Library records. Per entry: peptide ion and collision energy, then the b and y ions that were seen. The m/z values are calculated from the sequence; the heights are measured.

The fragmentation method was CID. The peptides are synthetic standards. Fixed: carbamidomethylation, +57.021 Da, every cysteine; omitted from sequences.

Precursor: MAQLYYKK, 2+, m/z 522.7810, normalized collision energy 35
203.0849, 210 "b2";
275.2078, 100 "y2";
331.1435, 460 "b3";
421.7422, 380 "y6^2";
438.2711, 310 "y3";
444.2275, 190 "b4";
449.7282, 20 "b7^2";
457.2607, 719 "y7^2";
601.3344, 839 "y4";
607.2908, 190 "b5";
714.4185, 999 "y5";
770.3542, 240 "b6";
842.4771, 829 "y6";
898.4492, 80 "b7";
913.5142, 470 "y7"

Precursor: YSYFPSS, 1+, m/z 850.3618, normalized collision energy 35
251.1026, 20 "b2";
290.1347, 909 "y3";
414.1660, 390 "b3";
437.2031, 390 "y4";
561.2344, 999 "b4";
600.2664, 150 "y5";
658.2871, 160 "b5";
687.2985, 10 "y6";
745.3192, 260 "b6"

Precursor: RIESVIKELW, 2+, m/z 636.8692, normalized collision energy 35
205.0972, 130 "y1";
270.1924, 20 "b2";
318.1812, 140 "y2";
399.2350, 130 "b3";
413.7609, 30 "b7^2";
447.2238, 30 "y3";
478.2822, 410 "b8^2";
486.2671, 40 "b4";
502.2766, 20 "y8^2";
534.8242, 999 "b9^2";
558.8186, 20 "y9^2";
575.3188, 150 "y4";
585.3355, 260 "b5";
688.4028, 40 "y5";
698.4196, 939 "b6";
787.4713, 10 "y6";
826.5145, 390 "b7";
874.5033, 40 "y7";
955.5571, 240 "b8";
1068.6411, 80 "b9";
1116.6299, 10 "y9"

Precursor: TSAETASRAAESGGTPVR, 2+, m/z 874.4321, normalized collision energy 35
371.2401, 100 "y3";
389.1667, 25 "b4";
472.2878, 50 "y4";
529.3093, 50 "y5";
586.3307, 150 "y6";
594.3100, 75 "y12^2";
629.8286, 100 "y13^2";
673.3628, 999 "y7";
680.3524, 549 "y14^2";
737.8420, 25 "b16^2";
744.8737, 75 "y15^2";
780.3923, 75 "y16^2";
787.3763, 50 "b17^2";
802.4053, 200 "y8";
804.3846, 200 "b8";
823.9083, 50 "y17^2";
944.4796, 524 "y10";
946.4589, 75 "b10";
1075.5015, 824 "b11";
1162.5334, 75 "b12";
1219.5549, 50 "b13";
1276.5764, 75 "b14";
1359.6975, 125 "y14";
1377.6240, 275 "b15";
1573.7452, 200 "b17"

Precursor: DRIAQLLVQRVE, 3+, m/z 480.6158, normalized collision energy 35
148.0604, 60 "y1";
228.6319, 20 "b4^2";
247.1288, 40 "y2";
266.1479, 50 "y4^2";
292.6612, 30 "b5^2";
315.6821, 310 "y5^2";
349.2032, 300 "b6^2";
372.2242, 140 "y6^2";
385.2194, 10 "b3";
403.2299, 190 "y3";
405.7452, 859 "b7^2";
428.7662, 80 "y7^2";
455.2794, 549 "b8^2";
456.2565, 370 "b4";
519.3087, 90 "b9^2";
531.2885, 689 "y4";
584.3151, 110 "b5";
584.8561, 60 "y10^2";
597.3593, 190 "b10^2";
630.3569, 999 "y5";
646.8935, 629 "b11^2";
662.9066, 10 "y11^2";
697.3992, 360 "b6";
743.4410, 100 "y6";
810.4832, 210 "b7";
856.5251, 20 "y7";
909.5516, 20 "b8"

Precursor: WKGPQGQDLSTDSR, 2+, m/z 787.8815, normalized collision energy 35
262.1510, 310 "y2";
315.1815, 120 "b2";
372.2030, 50 "b3";
377.1779, 30 "y3";
469.2558, 20 "b4";
478.2256, 40 "y4";
489.7280, 20 "y9^2";
505.7563, 10 "b9^2";
565.2576, 150 "y5";
597.3143, 30 "b5";
599.7962, 20 "b11^2";
602.2836, 70 "y11^2";
630.7944, 180 "y12^2";
654.3358, 60 "b6";
657.3097, 40 "b12^2";
678.3417, 330 "y6";
694.8419, 80 "y13^2";
700.8257, 60 "b13^2";
793.3687, 30 "y7";
897.4213, 190 "b8";
921.4272, 30 "y8";
978.4487, 200 "y9";
1010.5054, 60 "b9";
1097.5375, 30 "b10";
1106.5072, 30 "y10";
1198.5851, 10 "b11";
1203.5601, 190 "y11";
1260.5815, 999 "y12";
1313.6121, 450 "b12";
1400.6440, 20 "b13"

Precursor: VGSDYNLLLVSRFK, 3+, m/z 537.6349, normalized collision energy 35
375.2371, 10 "y6^2";
522.2195, 10 "b5";
545.3426, 30 "y9^2";
626.8743, 80 "y10^2";
636.2624, 30 "b6";
684.3877, 50 "y11^2";
727.9037, 390 "y12^2";
732.8959, 20 "b13^2";
749.3464, 40 "b7";
756.4145, 999 "y13^2"

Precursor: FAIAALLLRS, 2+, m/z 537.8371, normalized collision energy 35
219.1128, 20 "b2";
262.1510, 30 "y2";
332.1969, 20 "b3";
375.2350, 40 "y3";
403.2340, 20 "b4";
428.7844, 50 "y8^2";
474.2711, 20 "b5";
485.3158, 999 "b9^2";
488.3191, 40 "y4";
587.3552, 30 "b6";
601.4032, 30 "y5";
672.4403, 30 "y6";
700.4392, 40 "b7";
743.4774, 30 "y7";
813.5233, 40 "b8";
856.5615, 60 "y8"

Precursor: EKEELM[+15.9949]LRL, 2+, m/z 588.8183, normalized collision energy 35
258.1448, 50 "b2";
288.2030, 150 "y2";
387.1874, 100 "b3";
401.2871, 200 "y3";
523.2710, 450 "b8^2";
524.2970, 200 "y8^2";
548.3225, 999 "y4";
661.4066, 250 "y5";
790.4492, 300 "y6";
919.4918, 599 "y7"

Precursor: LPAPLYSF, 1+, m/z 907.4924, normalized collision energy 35
282.1812, 20 "b3";
379.2340, 80 "b4";
416.1816, 90 "y3";
492.3181, 100 "b5";
626.3184, 999 "y5";
655.3813, 380 "b6";
697.3555, 170 "y6";
742.4134, 150 "b7";
794.4083, 130 "y7"

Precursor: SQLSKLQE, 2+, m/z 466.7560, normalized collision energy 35
148.0604, 60 "y1";
216.0979, 569 "b2";
259.1526, 20 "y4^2";
276.1190, 30 "y2";
329.1819, 230 "b3";
389.2031, 30 "y3";
393.2294, 70 "b7^2";
416.2140, 60 "b4";
423.2400, 20 "y7^2";
517.2980, 50 "y4";
544.3090, 20 "b5";
604.3301, 460 "y5";
657.3930, 50 "b6";
717.4141, 999 "y6";
785.4516, 210 "b7"